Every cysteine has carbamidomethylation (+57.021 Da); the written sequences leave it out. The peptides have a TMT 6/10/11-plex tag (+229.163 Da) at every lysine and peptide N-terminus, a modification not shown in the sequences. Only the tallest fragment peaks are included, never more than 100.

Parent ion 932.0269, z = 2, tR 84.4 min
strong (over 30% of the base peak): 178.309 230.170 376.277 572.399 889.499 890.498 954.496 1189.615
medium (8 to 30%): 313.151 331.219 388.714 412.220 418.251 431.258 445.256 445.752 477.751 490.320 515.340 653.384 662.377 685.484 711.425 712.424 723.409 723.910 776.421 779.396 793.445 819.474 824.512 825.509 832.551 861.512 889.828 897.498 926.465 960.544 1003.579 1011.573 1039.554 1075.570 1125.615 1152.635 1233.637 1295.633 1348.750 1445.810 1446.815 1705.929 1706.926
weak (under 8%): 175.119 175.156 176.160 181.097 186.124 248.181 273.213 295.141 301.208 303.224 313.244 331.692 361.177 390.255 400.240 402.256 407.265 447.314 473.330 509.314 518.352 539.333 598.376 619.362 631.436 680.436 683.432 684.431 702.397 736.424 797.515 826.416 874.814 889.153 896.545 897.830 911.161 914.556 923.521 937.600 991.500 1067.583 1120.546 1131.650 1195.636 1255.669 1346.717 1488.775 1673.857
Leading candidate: TSPPVLIFCENK
Chance of being right: 99%
Modifications: only the fixed ones
Chemical formula: C79[13C]8H141N17[15N]2O23S
Precursor error: +0.8 ppm
Cleavages seen: 10 of 11
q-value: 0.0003
Precursor neutral mass: 1862.039 Da
Order not shown by the fragments: P4-V5
Annotation: 376.277 is y1, 490.320 is y2, 619.362 is y3, 779.396 is y4, 926.465 is y5, 1039.554 is y6, 1152.635 is y7, 1348.750 is y9, 1445.810 is y10, 723.409 is y10 2+, 331.219 is b1, 418.251 is b2, 711.425 is b5, 824.512 is b6, 937.600 is b7, 400.240 is b2-H2O, 303.224 is a1, 390.255 is a2, 683.432 is a5, 923.521 is precursor-NH3 2+, 230.170 is intact tag, 723.910 is y10 2+ isotope, 1446.815 is y10 isotope

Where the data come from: Taxon: Arabidopsis thaliana. Experimental condition: strain: Col-4; material: seedlings; genotype: wild type; medium: half-strength Murashige and Skoog, 1% sucrose, agar; fraction: 5. Digestion protease: trypsin. The peptide ions were fragmented by HCD; the mass spectrometer was Orbitrap Fusion Lumos.